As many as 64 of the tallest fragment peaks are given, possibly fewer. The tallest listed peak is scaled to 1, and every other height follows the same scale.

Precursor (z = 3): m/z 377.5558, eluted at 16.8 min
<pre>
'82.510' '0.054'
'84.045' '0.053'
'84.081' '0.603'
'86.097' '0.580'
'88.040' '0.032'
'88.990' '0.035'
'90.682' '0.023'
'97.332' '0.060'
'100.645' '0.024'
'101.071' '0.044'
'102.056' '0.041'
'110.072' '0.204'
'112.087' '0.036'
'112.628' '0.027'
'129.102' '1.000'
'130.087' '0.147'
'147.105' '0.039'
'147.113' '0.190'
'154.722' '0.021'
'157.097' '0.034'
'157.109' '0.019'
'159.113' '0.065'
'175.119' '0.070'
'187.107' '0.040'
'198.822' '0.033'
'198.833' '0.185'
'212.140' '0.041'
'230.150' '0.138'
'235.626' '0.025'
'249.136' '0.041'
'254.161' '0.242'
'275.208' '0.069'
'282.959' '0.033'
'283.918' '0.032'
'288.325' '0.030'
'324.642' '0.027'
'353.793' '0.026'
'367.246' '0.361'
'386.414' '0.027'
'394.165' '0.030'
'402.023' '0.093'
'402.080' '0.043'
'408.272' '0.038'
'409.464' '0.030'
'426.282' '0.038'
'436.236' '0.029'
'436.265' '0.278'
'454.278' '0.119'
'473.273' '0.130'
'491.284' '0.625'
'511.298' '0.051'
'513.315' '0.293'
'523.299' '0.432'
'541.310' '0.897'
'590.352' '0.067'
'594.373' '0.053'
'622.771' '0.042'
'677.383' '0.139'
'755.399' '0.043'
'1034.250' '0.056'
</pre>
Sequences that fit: {"RPLSSVDTKK": "very strong"}
Calculated monoisotopic mass: 1129.6455 Da | Error: +0.0 ppm | Residues the ladder does not order: R1-P2
Peak annotations:
ion	m/z
imm(K-NH3)	84.081
imm(L/I)	86.097
imm(D)	88.040
imm(R-NH3)	112.087
y1-H2O	129.102
y1-NH3	130.087
y1	147.113
internal SV-CO	159.113
b3-H2O²⁺	175.119
internal SV	187.107
internal TK-H2O	212.140
internal TK	230.150
b2	254.161
y2	275.208
b3	367.246
a4	426.282
b4-H2O	436.265
b4	454.278
y4-H2O	473.273
y4	491.284
a5	513.315
b5-H2O	523.299
b5	541.310
y5	590.352
y6	677.383
b7	755.399

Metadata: The biological source of the sample is Schistosoma mansoni. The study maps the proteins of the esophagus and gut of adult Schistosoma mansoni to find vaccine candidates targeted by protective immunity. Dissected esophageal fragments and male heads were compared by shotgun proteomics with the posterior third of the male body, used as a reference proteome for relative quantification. The sample: material: esophageal fragment; time: adult, 45 days after mouse infection. The sample was digested using trypsin.